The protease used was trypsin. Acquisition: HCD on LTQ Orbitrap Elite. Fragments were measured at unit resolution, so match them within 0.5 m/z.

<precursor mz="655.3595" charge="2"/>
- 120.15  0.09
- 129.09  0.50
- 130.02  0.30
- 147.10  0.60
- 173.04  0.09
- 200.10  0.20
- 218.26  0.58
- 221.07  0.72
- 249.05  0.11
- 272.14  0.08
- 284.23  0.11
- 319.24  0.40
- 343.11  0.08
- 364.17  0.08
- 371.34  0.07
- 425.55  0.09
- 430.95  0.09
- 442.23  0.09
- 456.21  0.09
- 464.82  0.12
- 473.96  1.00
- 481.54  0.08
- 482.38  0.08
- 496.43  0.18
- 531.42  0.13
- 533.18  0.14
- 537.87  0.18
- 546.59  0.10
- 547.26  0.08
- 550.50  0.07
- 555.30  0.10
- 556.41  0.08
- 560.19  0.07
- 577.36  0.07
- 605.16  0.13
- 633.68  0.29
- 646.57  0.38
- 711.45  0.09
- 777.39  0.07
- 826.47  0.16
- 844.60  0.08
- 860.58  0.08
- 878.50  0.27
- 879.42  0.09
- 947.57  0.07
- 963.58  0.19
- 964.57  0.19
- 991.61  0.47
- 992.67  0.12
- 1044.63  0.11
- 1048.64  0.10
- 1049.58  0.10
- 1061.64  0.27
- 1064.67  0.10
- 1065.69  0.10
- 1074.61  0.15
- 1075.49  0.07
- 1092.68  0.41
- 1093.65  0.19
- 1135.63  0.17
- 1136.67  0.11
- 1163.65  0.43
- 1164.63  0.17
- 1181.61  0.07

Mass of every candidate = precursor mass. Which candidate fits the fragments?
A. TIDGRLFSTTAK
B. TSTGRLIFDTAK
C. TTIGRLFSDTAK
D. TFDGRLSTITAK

Candidate D: TFDGRLSTITAK.

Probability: 99%
Peak labels: {"120.15": "imm(F)", "129.09": "y(1)-H2O", "147.10": "y(1)", "200.10": "y(2)-H2O", "218.26": "y(2)", "221.07": "a(2)", "249.05": "b(2)", "319.24": "y(3)", "364.17": "b(3)", "473.96": "y(9) 2+", "496.43": "b(9) 2+", "531.42": "y(10) 2+", "560.19": "b(5)-NH3", "577.36": "b(5)", "605.16": "y(11) 2+", "646.57": "p-H2O 2+", "777.39": "b(7)", "878.50": "b(8)", "879.42": "b(8) M+1", "963.58": "a(9)", "991.61": "b(9)", "992.67": "b(9) M+1", "1044.63": "y(10)-NH3", "1061.64": "y(10)", "1064.67": "a(10)", "1074.61": "b(10)-H2O", "1092.68": "b(10)", "1093.65": "b(10) M+1", "1135.63": "a(11)", "1163.65": "b(11)", "1164.63": "b(11) M+1"}